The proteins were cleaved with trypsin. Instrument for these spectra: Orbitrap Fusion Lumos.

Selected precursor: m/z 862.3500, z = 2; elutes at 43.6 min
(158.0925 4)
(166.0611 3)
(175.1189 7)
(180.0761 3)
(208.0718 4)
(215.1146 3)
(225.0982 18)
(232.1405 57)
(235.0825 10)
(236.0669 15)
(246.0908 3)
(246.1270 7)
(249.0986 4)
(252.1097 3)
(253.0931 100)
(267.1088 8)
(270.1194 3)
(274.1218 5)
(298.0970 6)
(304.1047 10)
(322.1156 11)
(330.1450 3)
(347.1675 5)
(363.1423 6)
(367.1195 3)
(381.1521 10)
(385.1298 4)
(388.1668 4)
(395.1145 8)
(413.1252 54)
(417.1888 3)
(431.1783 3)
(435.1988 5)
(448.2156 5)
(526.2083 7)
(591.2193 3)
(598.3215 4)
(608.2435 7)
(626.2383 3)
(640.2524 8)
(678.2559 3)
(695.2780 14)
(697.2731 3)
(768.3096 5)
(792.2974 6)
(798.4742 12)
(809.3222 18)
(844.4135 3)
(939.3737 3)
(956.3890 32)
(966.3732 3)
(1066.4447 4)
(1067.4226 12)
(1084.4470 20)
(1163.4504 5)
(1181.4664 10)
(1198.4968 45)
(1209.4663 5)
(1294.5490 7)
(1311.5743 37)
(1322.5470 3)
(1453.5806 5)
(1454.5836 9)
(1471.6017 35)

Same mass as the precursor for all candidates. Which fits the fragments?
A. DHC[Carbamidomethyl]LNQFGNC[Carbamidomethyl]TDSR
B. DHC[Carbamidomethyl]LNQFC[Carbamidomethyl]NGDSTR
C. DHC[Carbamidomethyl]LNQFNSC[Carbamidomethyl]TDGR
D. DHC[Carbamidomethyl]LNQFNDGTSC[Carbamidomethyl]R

Final answer: C, DHC[Carbamidomethyl]LNQFNSC[Carbamidomethyl]TDGR. For the b and y ions, the match counts are 12 for A, 12 for B, 17 for C and 13 for D.

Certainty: confident
Assigned peaks:
158.09,y1-NH3
175.12,y1
215.11,y2-NH3
225.10,a2
232.14,y2
235.08,b2-H2O
246.13,int C[Carbamidomethyl]L-CO
253.09,b2
274.12,int C[Carbamidomethyl]L
298.10,int HC[Carbamidomethyl]
330.15,y3-NH3
347.17,y3
385.13,a3
388.17,int C[Carbamidomethyl]LN
395.11,b3-H2O
413.13,b3
448.22,y4
526.21,b4
591.22,y5-NH3
608.24,y5
640.25,b5
678.26,y6-NH3
695.28,y6
768.31,b6
792.30,y7-NH3
809.32,y7
956.39,y8
1066.44,y9-H2O
1067.42,y9-NH3
1084.45,y9
1181.47,y10-NH3
1198.50,y10
1294.55,y11-NH3
1311.57,y11
1454.58,y12-NH3
1471.60,y12